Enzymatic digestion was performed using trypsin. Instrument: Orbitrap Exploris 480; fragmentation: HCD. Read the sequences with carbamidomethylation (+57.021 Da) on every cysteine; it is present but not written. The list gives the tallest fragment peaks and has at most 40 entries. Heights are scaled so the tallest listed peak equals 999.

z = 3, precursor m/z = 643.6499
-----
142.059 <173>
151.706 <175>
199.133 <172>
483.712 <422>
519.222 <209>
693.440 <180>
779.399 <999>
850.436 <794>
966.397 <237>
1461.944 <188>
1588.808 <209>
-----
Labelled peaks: 779.399 = y7 | 850.436 = y8 | 966.397 = b8 | 483.712 = b8++
Possible peptides:
  HKEESPEELAGFTEAVR | 60%
Neutral mass: 1927.928 Da